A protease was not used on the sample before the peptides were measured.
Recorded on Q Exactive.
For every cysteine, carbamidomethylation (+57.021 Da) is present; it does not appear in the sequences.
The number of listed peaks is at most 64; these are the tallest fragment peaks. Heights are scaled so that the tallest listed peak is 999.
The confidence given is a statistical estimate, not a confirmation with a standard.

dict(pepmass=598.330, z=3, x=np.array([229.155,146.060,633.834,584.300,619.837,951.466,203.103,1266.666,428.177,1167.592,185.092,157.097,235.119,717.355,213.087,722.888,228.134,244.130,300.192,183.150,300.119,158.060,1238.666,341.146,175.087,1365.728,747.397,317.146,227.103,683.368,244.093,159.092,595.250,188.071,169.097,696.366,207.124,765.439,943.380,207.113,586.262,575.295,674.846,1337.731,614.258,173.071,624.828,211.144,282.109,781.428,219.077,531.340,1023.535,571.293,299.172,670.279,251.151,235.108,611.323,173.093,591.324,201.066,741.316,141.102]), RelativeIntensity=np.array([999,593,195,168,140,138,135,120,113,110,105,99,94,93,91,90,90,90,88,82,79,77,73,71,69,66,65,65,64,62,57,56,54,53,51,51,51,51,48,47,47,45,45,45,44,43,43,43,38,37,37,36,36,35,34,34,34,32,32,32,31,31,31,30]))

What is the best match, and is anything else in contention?
* RKFVYAGSNSGVVQAPL: 0.99

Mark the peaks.
229.16 [y2], 633.83 [b12^2], 584.30 [b11^2], 1266.67 [b12], 1167.59 [b11], 244.13 [SGV internal], 300.19 [y3], 1238.67 [a12], 1365.73 [b13], 747.40 [b14^2], 683.37 [b13^2], 765.44 [b6], 575.30 [b11-H2O^2], 1337.73 [a13], 624.83 [b12-H2O^2], 211.14 [y2-H2O], 531.34 [b4], 1023.54 [b9], 299.17 [VQA internal]

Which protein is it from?
Semaphorin-4D (Sema4d, O09126, Mus musculus), residues 484 to 500.

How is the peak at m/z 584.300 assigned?
The peak at m/z 584.300 comes from b11^2, that is, the first 11 residues (RKFVYAGSNSG), charge 2+.